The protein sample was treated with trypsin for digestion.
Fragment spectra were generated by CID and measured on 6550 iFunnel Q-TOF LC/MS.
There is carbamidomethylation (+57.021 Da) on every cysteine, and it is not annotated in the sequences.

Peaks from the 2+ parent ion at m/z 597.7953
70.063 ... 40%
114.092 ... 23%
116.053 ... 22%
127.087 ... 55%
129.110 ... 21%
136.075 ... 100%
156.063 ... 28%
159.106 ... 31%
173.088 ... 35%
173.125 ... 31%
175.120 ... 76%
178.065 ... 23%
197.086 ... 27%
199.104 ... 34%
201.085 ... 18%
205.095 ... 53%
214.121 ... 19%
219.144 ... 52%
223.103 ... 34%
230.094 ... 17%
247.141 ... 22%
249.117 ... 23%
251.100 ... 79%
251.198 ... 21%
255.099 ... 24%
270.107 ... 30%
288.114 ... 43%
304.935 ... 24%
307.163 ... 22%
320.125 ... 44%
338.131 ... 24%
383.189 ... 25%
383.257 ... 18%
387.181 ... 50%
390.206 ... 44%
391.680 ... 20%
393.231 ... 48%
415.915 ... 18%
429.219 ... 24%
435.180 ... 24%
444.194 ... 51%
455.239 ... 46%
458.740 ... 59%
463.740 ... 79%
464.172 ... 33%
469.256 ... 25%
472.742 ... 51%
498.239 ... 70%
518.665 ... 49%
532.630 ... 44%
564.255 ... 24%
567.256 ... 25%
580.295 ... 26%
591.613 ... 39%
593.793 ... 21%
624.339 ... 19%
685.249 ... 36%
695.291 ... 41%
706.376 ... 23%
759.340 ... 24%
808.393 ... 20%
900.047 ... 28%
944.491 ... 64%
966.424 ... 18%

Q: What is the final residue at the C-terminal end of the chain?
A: The residue is arginine (R).

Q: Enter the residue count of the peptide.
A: It has 10 residues.

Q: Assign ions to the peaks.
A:
175.12	y1
390.21	y3
429.22	y7^2+
944.49	y8
472.74	y8^2+
251.10	b2
338.13	b3
435.18	b4
463.74	y8-H2O^2+
320.13	b3-H2O
223.10	a2
70.06	imm P
136.08	imm Y

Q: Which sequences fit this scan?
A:
  YSSPEQLTNR, 95%

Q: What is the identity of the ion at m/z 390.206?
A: Assignment for m/z 390.206: y3, i.e. the last 3 residues (TNR), charge 1+.

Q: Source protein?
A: Putative methionine--tRNA ligase (L484_011249, W9RLU8, Morus notabilis), residues 264 to 273.